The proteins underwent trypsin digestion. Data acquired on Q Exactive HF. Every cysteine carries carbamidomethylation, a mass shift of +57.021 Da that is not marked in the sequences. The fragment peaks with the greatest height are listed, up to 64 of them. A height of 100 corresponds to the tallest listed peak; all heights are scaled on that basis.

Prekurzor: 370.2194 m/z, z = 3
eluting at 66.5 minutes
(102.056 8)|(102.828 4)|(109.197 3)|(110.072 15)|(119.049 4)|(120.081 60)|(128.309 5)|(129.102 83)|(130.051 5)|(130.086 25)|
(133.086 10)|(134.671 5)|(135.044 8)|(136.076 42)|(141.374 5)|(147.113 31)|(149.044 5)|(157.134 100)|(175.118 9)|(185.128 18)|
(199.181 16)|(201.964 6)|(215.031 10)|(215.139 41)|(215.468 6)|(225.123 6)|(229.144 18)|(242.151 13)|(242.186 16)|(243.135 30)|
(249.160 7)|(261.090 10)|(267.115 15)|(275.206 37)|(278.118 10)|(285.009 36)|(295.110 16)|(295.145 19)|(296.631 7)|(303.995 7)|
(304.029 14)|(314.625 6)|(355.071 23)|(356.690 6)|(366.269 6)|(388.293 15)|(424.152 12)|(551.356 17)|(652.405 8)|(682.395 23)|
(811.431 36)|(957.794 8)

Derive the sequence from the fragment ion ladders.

The precursor ion (m/z 370.2194, charge 3+) has a neutral mass of 1107.636 Da.

y ladder, starting at 19.018 for water plus a proton, read from the C-terminus:
y1 147.113: +128.095 = K
y2 275.206: +128.093 = K
y3 388.293: +113.087 = L/I
y4 551.356: +163.063 = Y
y5 682.395: +131.039 = M
y6 811.431: +129.036 = E
What remains between the final y ion and the whole peptide (MH+)? 297.21 = a gap of unknown composition

Reading, N- to C-terminus: [297.21]EMYLKK (unresolved stretches are given as masses). I and L are not distinguished.

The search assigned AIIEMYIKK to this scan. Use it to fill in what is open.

AII weighs 297.205, for the gap of 297.21.
The whole peptide comes to 1107.636 Da, against 1107.636 measured.

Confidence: 0.99
Fragment assignments:
a2: 157.134
y1-18: 129.102
Y immonium: 136.076
y2: 275.206
y6: 811.431
y1: 147.113
y1-17: 130.086
y5: 682.395
b2: 185.128
y4: 551.356
y3: 388.293
internal-EMY: 424.152
E immonium: 102.056